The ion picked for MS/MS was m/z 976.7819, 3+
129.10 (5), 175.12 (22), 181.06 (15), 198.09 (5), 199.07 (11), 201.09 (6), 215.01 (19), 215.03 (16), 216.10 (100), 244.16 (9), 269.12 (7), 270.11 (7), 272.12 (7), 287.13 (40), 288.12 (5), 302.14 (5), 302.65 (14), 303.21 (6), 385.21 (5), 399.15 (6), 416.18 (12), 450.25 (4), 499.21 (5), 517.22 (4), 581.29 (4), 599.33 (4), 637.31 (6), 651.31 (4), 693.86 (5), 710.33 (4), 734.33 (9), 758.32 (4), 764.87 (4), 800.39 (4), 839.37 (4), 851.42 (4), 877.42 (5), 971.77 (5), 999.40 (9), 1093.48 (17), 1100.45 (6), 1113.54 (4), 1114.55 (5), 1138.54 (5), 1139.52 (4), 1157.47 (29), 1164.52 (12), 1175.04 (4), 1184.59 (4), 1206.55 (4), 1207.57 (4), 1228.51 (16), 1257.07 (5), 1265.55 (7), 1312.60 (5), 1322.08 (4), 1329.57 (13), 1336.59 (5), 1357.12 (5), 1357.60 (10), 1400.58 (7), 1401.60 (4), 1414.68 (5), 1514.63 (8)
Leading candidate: SQAETGEIKGHYLNATAGTC[+57.0215]EEMM[+15.9949]KR
Confidence: 55%
Other contenders: SQAETGEIKGHYLNATAGTC[+57.0215]EEM[+15.9949]MKR - 40%
These differ only in where the modification sits.
Measured neutral mass: 2927.324 Da
Peak assignments for the leading candidate:
175.12 → y1
198.09 → b2-H2O
199.07 → b2-NH3
201.09 → int(AE)
216.10 → b2
269.12 → b3-H2O
270.11 → b3-NH3
287.13 → b3
288.12 → int(ETG)
302.14 → int(AET)
303.21 → y2
399.15 → b4-NH3
416.18 → b4
450.25 → y3
499.21 → b5-H2O
517.22 → b5
581.29 → y4
651.31 → b12^2
710.33 → y5
764.87 → b14^2
800.39 → b15^2
839.37 → y6
877.42 → b17-H2O^2
999.40 → y7
1093.48 → y9-CH4SO
1100.45 → y8
1113.54 → y19^2
1138.54 → b11
1157.47 → y9
1206.55 → y21^2
1228.51 → y10
1257.07 → y22^2
1265.55 → y11-CH4SO
1312.60 → y23-H2O^2
1329.57 → y11
1336.59 → y12-CH4SO
1357.12 → y24^2
1400.58 → y12
1414.68 → b13
1514.63 → y13

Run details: The analysed material came from Brachypodium distachyon. Experimental condition: material: leaf; health: healthy; extract: co-immunoprecipitation eluate, in-gel trypsin digest. Digestion enzyme: trypsin. Acquisition: HCD on Q Exactive HF.